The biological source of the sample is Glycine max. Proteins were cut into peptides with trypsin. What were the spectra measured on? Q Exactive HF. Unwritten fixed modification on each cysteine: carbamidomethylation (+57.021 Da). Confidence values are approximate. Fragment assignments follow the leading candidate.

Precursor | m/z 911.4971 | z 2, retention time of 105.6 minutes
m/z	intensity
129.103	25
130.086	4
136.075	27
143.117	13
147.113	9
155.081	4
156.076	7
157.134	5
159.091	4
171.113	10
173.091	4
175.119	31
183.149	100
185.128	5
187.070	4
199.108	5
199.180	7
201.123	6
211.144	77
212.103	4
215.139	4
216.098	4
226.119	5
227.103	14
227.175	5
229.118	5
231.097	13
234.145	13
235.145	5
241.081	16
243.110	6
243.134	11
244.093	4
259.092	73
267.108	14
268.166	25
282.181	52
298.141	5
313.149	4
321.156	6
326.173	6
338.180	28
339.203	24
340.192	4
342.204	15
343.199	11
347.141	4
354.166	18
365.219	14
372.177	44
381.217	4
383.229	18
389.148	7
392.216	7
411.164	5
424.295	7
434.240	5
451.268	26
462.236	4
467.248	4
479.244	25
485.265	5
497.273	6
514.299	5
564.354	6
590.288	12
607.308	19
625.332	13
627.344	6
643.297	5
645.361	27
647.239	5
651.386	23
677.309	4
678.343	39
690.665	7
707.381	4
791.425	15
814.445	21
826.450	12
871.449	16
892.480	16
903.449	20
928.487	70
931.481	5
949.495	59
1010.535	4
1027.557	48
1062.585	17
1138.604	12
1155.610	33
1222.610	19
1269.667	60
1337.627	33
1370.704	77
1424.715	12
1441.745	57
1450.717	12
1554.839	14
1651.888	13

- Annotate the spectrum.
  * 1370.704 = y11
* 928.487 = y7
* 1269.667 = y10
* 1441.745 = y12
* 282.181 = int. PLA
* 1027.557 = y8
* 1155.610 = y9
* 175.119 = y1
* 338.180 = y2
* 136.075 = imm. Y
* 451.268 = y3
* 268.166 = b3
* 651.386 = y5
* 814.445 = y6
* 383.229 = int. PLAT
* 1554.839 = y13
* 143.117 = a2
* 625.332 = int. PLATNQ
* 1651.888 = y14
* 1424.715 = y12-NH3
* 1138.604 = y9-NH3
* 826.450 = y14++
* 171.113 = b2
* 564.354 = y4
* 321.156 = y2-NH3
* 497.273 = int. PLATN
* 434.240 = y3-NH3
* 1010.535 = y8-NH3

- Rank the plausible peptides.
  1) GIPLATNQVNYSLIYR (99%)

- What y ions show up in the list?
  y1, y2, y3, y4, y5, y6, y7, y8, y9, y10, y11, y12, y13 and y14.

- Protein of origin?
  NADP-dependent oxidoreductase domain-containing protein (LOC100783464, K7MRE8), residues 217 to 232; the same sequence is also encoded elsewhere (other genes: 2).

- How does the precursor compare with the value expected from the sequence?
  +0.6 ppm, based on a calculated m/z of 911.4965.

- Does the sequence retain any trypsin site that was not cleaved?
  None.